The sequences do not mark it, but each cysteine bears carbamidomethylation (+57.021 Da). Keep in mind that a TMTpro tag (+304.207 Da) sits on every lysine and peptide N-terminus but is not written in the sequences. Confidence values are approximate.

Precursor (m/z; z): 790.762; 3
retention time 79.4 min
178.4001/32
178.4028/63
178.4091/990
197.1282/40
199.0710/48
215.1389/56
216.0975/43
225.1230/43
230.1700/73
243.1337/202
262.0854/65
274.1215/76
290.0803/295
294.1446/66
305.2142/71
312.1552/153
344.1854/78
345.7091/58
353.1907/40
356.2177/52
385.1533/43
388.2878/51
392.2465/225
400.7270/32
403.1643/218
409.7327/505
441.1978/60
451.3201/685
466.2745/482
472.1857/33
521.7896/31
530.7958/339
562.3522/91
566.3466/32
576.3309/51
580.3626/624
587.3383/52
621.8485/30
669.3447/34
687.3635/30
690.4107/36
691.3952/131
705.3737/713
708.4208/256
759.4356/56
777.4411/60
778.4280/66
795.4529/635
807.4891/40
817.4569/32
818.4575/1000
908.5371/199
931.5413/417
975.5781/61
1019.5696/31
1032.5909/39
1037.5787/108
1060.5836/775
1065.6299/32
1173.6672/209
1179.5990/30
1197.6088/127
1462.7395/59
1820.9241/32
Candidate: SPSELLEICELSQEK - 99%
Theoretical neutral mass: 2369.2645 Da
Share of listed intensity explained: 69%
Bonds covered: 13 of 14
Protein match: N-lysine methyltransferase SMYD2 (SMYD2, Q9NRG4)
Residues: 313-327
Species: Homo sapiens
Measured neutral mass: 2369.264 Da
Order not fixed by the main ion series: P2-S3
Ion assignments:
* 451.3201 = y1
* 580.3626 = y2
* 708.4208 = y3
* 795.4529 = y4
* 908.5371 = y5
* 1037.5787 = y6
* 1197.6088 = y7
* 392.2465 = b1
* 576.3309 = b3
* 705.3737 = b4
* 818.4575 = b5
* 931.5413 = b6
* 1060.5836 = b7
* 1173.6672 = b8
* 1462.7395 = b10
* 562.3522 = y2-H2O
* 690.4107 = y3-H2O
* 691.3952 = y3-NH3
* 345.7091 = y3-H2O²⁺
* 777.4411 = y4-H2O
* 778.4280 = y4-NH3
* 1019.5696 = y6-H2O
* 1179.5990 = y7-H2O
* 687.3635 = b4-H2O
* 1032.5909 = a7
* 215.1389 = EL-CO internal
* 216.0975 = SQ internal
* 225.1230 = EL-H2O internal
* 243.1337 = EL internal
* 262.0854 = CE-CO internal
* 274.1215 = IC internal
* 290.0803 = CE internal
* 356.2177 = ELL internal
* 385.1533 = EIC-H2O internal
* 403.1643 = EIC internal
* 669.3447 = PSELLE internal
* 305.2142 = whole tag

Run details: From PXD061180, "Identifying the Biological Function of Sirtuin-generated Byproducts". The sample was taken from Homo sapiens. The digesting enzyme was trypsin. Note that the data were acquired on Orbitrap Fusion Lumos with HCD fragmentation.